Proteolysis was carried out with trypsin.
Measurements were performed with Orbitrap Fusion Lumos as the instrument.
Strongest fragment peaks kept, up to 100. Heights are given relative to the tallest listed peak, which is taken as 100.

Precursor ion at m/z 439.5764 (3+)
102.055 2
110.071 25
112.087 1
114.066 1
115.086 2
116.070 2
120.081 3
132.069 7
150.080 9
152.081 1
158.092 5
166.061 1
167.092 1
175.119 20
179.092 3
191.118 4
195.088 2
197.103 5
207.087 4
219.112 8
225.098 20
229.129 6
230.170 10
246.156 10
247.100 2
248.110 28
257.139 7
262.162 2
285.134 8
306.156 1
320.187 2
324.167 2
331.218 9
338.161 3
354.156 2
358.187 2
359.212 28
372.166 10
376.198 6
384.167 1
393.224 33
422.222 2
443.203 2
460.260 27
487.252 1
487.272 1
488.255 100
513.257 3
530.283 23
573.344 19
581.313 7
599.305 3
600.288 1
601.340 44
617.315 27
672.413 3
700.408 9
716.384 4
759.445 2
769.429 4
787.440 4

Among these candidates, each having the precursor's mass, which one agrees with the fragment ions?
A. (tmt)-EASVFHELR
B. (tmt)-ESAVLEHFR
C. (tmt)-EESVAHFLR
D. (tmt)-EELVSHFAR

D, that is, (tmt)-EELVSHFAR. The number of matched b and y ions is 2 for A, 2 for B, 3 for C and 11 for D.

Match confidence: very high, 99%
Peak assignments:
102.055,immonium E
110.071,immonium H
112.087,immonium R-NH3
120.081,immonium F
158.092,y(1)-NH3
175.119,y(1)
191.118,int(FA-CO)
197.103,int(SH-CO)
207.087,int(SH-H2O)
219.112,int(FA)
225.098,int(SH)
229.129,y(2)-NH3
230.170,tag ion
246.156,y(2)
257.139,int(HF-CO)
285.134,int(HF)
306.156,int(VSH-H2O)
324.167,int(VSH)
331.218,a(1)
354.156,int(SHF-H2O)
359.212,b(1)
372.166,int(SHF)
376.198,y(3)-NH3
393.224,y(3)
443.203,int(SHFA)
460.260,a(2)
488.255,b(2)
513.257,y(4)-NH3
530.283,y(4)
573.344,a(3)
599.305,y(5)-H2O
600.288,y(5)-NH3
601.340,b(3)
617.315,y(5)
672.413,a(4)
700.408,b(4)
716.384,y(6)
759.445,a(5)
769.429,b(5)-H2O
787.440,b(5)